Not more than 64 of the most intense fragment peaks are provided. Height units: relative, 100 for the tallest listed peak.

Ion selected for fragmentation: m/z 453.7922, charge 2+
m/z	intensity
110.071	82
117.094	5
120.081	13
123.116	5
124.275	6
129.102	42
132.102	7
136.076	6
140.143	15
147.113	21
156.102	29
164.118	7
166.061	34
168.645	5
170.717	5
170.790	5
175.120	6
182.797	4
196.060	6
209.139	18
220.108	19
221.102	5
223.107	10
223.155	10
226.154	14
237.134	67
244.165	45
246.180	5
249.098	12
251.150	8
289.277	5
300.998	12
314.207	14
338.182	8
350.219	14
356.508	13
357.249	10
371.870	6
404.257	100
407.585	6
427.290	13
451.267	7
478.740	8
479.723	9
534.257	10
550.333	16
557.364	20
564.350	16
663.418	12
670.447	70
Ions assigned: y1 = 147.113 | y2 = 244.165 | y3 = 357.249 | y4 = 557.364 | y5 = 670.447 | y6 2+ = 404.257 | b2 = 237.134 | b3 = 350.219 | b4 = 550.333 | b5 = 663.418 | y1-H2O = 129.102 | y2-H2O = 226.154 | a2 = 209.139 | int. HI-CO = 223.155 | int. HI = 251.150 | int. IK(lac) = 314.207 | int. IK(lac)L = 427.290 | int. HIK(lac) = 451.267 | int. HIK(lac)L = 564.350 | imm. H = 110.071
Rank 1: VHIK(lac)LPK
Conf.: 0.90
Other contenders: -
PTMs: lactylation on K4; Elemental formula: C43H75N11O10; Calculated mass: 905.5698 Da; Precursor mass error: +0.0 ppm; Matched intensity: 68%; Bonds covered: 6 of 6; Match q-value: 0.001; Observed mass: 905.570 Da; Peptide ends: one end was not made by the enzyme; Residues whose order the peaks leave open: none

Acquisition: This one is from Frankliniella sp. BIOUG14947-G11. Recorded for this sample: material: whole insect; extract: anti-lactyllysine immunoaffinity enrichment. The proteins had been digested by trypsin. MS2 spectra: HCD, acquired on Q Exactive HF.